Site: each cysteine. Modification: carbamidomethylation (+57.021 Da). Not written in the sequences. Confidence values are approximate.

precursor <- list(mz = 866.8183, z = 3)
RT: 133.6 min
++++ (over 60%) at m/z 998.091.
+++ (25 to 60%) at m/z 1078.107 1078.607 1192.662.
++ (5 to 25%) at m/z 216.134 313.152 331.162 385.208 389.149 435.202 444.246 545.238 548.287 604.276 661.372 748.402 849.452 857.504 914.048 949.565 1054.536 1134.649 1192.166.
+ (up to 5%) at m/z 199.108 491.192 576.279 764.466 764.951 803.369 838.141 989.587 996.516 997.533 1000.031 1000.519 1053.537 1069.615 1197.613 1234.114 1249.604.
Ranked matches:
1) SKDLCPAISVLQLFLSSPRPTLR, probable, 90%
PTMs: only the fixed ones; Chemical formula: C116H196N32O33S; Calculated mass: 2597.4363 Da; Bond coverage: 7 of 22; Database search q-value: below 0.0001; Protein: Coatomer subunit gamma (NEMVEDRAFT_v1g186367, A7S6Q5); Location: 282-304; Protein's organism: Nematostella vectensis; Observed mass: 2597.433 Da; Order not shown by the fragments: S1-K2, S9-R23
Peak labels:
| m/z | ion |
|---|---|
| 857.504 | y15++ |
| 914.048 | y16++ +I |
| 949.565 | y17++ +A |
| 998.091 | y18++ +P |
| 1078.107 | y19++ +C |
| 1134.649 | y20++ +L |
| 1192.166 | y21++ +D |
| 216.134 | b2+ +SK |
| 331.162 | b3+ +D |
| 444.246 | b4+ +L |
| 604.276 | b5+ +C |
| 989.587 | y18-NH3++ |
| 199.108 | b2-NH3+ |
| 313.152 | b3-H2O+ |
| 1053.537 | b10-H2O+ |
| 576.279 | a5+ |
| 385.208 | internal-LSSP |
| 389.149 | internal-DLC |
| 1054.536 | b10-H2O+ M+1 |
| 1078.607 | y19++ M+1 |
| 1192.662 | y21++ M+1 |

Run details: This one is from Nematostella vectensis. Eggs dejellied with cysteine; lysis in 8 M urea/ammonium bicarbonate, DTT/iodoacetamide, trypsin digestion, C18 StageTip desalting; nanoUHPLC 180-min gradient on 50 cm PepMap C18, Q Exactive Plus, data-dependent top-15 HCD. The digestion used trypsin. The fragments were produced by HCD.